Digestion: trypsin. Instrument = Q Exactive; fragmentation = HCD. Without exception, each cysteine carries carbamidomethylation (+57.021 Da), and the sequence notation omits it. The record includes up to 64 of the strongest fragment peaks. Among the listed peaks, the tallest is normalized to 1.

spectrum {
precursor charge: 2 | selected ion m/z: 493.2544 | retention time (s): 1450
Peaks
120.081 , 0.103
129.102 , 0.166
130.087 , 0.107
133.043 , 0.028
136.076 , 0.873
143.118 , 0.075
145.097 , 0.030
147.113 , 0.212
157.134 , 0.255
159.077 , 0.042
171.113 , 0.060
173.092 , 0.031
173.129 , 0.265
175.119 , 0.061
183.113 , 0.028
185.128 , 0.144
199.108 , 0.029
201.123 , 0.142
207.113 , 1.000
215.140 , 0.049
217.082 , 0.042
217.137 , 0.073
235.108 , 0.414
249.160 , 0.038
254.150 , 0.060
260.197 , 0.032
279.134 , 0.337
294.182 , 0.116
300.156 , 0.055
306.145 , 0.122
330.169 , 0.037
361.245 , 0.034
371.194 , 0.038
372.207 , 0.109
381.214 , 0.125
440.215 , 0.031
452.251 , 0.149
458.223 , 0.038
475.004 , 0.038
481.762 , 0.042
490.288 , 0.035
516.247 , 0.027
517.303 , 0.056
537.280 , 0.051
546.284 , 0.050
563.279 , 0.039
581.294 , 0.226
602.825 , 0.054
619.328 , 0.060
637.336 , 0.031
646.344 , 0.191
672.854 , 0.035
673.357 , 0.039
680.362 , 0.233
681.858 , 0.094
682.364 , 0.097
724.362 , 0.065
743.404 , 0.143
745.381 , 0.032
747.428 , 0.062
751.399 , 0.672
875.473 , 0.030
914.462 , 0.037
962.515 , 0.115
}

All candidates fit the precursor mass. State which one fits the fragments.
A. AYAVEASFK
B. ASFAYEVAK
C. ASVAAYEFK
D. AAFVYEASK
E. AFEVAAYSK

Select A (AYAVEASFK). The b and y ions that match come to 10 for A, 5 for B, 5 for C, 2 for D and 2 for E.

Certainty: 99%
Annotation: {"207.113": "a2+", "136.076": "imm. Y", "751.399": "y7+", "235.108": "b2+", "680.362": "y6+", "581.294": "y5+", "147.113": "y1+", "129.102": "y1-H2O+", "452.251": "y4+", "381.214": "y3+", "306.145": "b3+", "294.182": "y2+", "130.087": "y1-NH3+", "120.081": "imm. F", "143.118": "internal-AV-CO", "171.113": "internal-AV", "300.156": "internal-AVE", "159.077": "internal-AS", "563.279": "y5-H2O+", "371.194": "internal-AVEA", "914.462": "y8+", "516.247": "b5-H2O+"}